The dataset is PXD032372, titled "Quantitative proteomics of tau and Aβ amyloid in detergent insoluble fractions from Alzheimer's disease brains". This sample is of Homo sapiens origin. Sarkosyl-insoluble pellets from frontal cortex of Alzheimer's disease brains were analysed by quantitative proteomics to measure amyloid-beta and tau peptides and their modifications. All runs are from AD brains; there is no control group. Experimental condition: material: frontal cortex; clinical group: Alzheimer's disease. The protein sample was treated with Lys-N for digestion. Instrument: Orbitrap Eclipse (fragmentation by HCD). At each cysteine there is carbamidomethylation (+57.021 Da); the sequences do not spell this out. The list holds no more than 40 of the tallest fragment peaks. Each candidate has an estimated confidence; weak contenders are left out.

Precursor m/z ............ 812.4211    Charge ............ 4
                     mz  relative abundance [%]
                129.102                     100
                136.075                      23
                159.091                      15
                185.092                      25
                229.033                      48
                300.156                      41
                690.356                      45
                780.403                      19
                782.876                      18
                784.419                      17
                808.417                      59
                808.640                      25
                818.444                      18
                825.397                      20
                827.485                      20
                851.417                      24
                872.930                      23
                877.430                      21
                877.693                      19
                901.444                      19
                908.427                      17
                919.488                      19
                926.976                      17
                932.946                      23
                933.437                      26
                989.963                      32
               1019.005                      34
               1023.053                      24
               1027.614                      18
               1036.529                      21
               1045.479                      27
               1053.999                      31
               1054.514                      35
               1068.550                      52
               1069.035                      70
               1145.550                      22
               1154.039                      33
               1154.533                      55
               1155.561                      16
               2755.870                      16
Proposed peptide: KKDALLSALSIQNYHLECNETKSWIRE
Conf.: 90%
Other possibilities: none close
Formula: C142H228N40O45S | Precursor error: +1.5 ppm | Explained intensity: 49% | Bond coverage: 12 of 26 | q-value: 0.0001 | Source protein: Spectrin beta chain, non-erythrocytic 1 (SPTBN1, Q01082) | Position in protein: 947-973 | Taxon: Homo sapiens | Measured neutral mass: 3245.655 Da
Matched peaks: [(129.102, "b2^2+"), (136.075, "Y immonium"), (159.091, "W immonium"), (300.156, "int(DAL)"), (690.356, "y5"), (782.876, "y12^2+"), (818.444, "y6"), (827.485, "b8"), (851.417, "y13^2+"), (919.488, "y7"), (932.946, "y14^2+"), (989.963, "y15^2+"), (1027.614, "b10"), (1045.479, "y16-NH3^2+"), (1053.999, "y16^2+"), (1145.550, "y9-NH3"), (1154.039, "y18^2+"), (1154.533, "y18^2+ M+1"), (1155.561, "b20-H2O^2+")]